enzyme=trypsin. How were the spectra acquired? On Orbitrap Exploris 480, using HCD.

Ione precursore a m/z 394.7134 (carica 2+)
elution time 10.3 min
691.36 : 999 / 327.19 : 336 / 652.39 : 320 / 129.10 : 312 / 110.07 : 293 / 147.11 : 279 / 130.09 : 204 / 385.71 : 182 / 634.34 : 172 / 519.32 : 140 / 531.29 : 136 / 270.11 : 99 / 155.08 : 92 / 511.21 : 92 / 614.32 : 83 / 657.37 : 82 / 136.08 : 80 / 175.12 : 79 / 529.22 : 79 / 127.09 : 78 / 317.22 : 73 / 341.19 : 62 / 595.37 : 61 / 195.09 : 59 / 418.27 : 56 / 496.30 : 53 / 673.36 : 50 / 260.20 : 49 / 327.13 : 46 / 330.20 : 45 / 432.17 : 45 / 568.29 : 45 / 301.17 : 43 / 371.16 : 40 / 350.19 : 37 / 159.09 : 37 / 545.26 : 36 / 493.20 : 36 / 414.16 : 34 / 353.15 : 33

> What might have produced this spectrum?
{"PGDTTGIK": "high"}

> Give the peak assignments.
- 691.36: y_7
- 129.10: y_1-H2O
- 147.11: y_1
- 130.09: y_1-NH3
- 385.71: p-H2O++
- 634.34: y_6
- 519.32: y_5
- 270.11: b_3
- 155.08: b_2
- 511.21: b_6-H2O
- 529.22: b_6
- 127.09: a_2
- 317.22: y_3
- 418.27: y_4
- 673.36: y_7-H2O
- 260.20: y_2
- 371.16: b_4
- 353.15: b_4-H2O

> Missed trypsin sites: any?
No.